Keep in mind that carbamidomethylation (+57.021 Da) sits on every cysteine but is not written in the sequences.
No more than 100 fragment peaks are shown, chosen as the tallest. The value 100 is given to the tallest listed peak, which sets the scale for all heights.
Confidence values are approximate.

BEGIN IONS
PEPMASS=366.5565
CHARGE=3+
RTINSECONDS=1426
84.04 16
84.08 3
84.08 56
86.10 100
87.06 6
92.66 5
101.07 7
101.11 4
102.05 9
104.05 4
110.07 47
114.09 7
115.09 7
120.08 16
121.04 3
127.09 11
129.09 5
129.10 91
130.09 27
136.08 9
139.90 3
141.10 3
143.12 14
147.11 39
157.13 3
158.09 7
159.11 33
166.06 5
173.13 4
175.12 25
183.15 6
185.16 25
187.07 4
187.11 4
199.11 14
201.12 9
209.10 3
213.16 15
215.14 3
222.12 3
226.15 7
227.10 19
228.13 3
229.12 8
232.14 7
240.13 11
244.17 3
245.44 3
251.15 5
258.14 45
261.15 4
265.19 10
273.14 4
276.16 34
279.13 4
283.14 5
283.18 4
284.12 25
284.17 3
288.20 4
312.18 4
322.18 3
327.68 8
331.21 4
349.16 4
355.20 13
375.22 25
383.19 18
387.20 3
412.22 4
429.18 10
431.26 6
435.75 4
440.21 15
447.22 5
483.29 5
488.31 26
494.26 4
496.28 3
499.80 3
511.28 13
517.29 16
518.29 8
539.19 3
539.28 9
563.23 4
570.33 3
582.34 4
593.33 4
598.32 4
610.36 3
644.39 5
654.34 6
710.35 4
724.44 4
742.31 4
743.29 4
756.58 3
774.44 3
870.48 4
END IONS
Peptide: VKPEGVLVEK
Certainty: firm, 99%
Next best: n/a
Modifications: none
Molecular formula: C50H88N12O15
Mass error: -1.4 ppm
Intensity explained: 50%
Bond coverage: 8 of 9
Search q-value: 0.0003
Taxon: Homo sapiens
Specificity: one end was not made by the enzyme
Ion assignments:
imm(L/I)	86.10
y1-H2O	129.10
imm(K-NH3)	84.08
y2-H2O	258.14
y1	147.11
y2	276.16
y1-NH3	130.09
y4	488.31
y3	375.22
internal-PEG	284.12
internal-PEGV	383.19
imm(E-H2O)	84.04
b5	511.28
internal-KPE	355.20
imm(E)	102.05
y6	644.39
b5-NH3	494.26
y8	870.48
y8 2+	435.75
internal-KPEG	412.22
imm(K)	101.11
b6-NH3	593.33
internal-PEGVL	496.28
y9 2+	499.80
b6	610.36

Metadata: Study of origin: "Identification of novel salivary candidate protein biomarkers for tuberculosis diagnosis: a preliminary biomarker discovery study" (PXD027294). The sample was sourced from Homo sapiens. Conditions of this sample: material: saliva. The proteins underwent trypsin digestion. Fragmentation by HCD; spectra measured on Q Exactive.